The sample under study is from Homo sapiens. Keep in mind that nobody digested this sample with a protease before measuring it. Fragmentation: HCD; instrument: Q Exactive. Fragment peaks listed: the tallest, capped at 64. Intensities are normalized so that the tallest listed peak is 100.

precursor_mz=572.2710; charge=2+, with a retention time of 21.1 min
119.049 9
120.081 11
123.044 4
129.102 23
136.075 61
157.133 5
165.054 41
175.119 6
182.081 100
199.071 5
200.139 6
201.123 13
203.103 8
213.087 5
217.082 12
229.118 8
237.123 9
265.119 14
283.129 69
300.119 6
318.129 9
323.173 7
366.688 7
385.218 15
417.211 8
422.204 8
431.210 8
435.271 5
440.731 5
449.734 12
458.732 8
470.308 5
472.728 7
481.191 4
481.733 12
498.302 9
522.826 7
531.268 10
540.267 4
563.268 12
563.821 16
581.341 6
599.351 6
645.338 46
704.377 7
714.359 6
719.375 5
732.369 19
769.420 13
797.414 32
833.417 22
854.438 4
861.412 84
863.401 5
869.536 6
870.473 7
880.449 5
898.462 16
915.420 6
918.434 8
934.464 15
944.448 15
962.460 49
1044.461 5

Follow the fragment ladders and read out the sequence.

The neutral mass calculated from the precursor m/z 572.2710 and charge 2+ is 1142.527 Da.

The y ions, taken from the C-terminus, build up from water plus a proton (19.018):
y1 182.081: +163.063 = Y
y2 283.129: +101.048 = T
y ion 915.420: +632.291 = a gap, not read here
y ion 1044.461: +129.041 = E
Going from the last y ion to the whole peptide (MH+): 99.07 = V

In the b series, reading runs from the N-terminus and begins at a proton (1.007):
b2 229.118: +228.111 = a mass that would fit D + L/I, or E + V, or M + P
b3 385.218: +156.100 = R
b4 498.302: +113.084 = L/I
b5 645.338: +147.036 = M(+15.99)
b6 732.369: +87.031 = S
b7 861.412: +129.043 = E
b8 962.460: +101.048 = T
What remains between the final b ion and the whole peptide (MH+, less water)? 163.06 = Y

The peptide in the match is VERIM(+15.99)SETY, at 1142.528 Da by calculation. Note that the steps do not separate L from I.

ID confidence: confident, 99%
Peak identities: 182.081 -> y1; 861.412 -> b7; 283.129 -> y2; 136.075 -> imm Y; 962.460 -> b8; 645.338 -> b5; 797.414 -> b7-CH4SO; 833.417 -> a7; 732.369 -> b6; 898.462 -> b8-CH4SO; 385.218 -> b3; 944.448 -> b8-H2O; 934.464 -> a8; 265.119 -> y2-H2O; 201.123 -> a2; 563.268 -> precursor-H2O^2; 481.733 -> b8^2; 217.082 -> internal SE; 498.302 -> b4; 318.129 -> internal SET; 431.210 -> b7^2; 229.118 -> b2; 422.204 -> b7-H2O^2; 323.173 -> b5^2; 366.688 -> b6^2; 704.377 -> a6; 472.728 -> b8-H2O^2; 581.341 -> b5-CH4SO; 300.119 -> internal SET-H2O; 915.420 -> y7; 714.359 -> b6-H2O; 199.071 -> internal SE-H2O; 470.308 -> a4; 1044.461 -> y8; 540.267 -> precursor-CH4SO^2; 481.191 -> y4-H2O